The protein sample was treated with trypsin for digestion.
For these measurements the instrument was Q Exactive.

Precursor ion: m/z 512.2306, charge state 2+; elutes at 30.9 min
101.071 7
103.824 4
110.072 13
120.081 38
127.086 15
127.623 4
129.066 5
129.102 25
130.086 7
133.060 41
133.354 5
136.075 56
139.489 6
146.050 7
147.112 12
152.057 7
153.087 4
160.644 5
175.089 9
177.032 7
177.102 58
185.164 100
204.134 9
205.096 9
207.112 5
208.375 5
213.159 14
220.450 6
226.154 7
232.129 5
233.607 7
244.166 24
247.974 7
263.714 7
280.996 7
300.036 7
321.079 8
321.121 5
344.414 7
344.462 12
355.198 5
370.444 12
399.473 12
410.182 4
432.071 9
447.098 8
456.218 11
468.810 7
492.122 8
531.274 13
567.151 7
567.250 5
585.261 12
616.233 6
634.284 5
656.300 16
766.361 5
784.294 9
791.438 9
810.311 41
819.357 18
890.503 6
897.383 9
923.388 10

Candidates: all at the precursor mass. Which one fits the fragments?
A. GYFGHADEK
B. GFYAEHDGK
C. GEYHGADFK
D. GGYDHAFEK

Candidate B, GFYAEHDGK. b and y ions matched to peaks: 2 for A, 8 for B, 1 for C and 1 for D.

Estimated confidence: 99%
Explained peaks: a2 at 177.102, imm(Y) at 136.075, imm(F) at 120.081, y1-H2O at 129.102, y7 at 819.357, y6 at 656.300, imm(H) at 110.072, y5 at 585.261, y1 at 147.112, y4 at 456.218, y2 at 204.134, b2 at 205.096, y1-NH3 at 130.086, y5-H2O at 567.250, y7++ at 410.182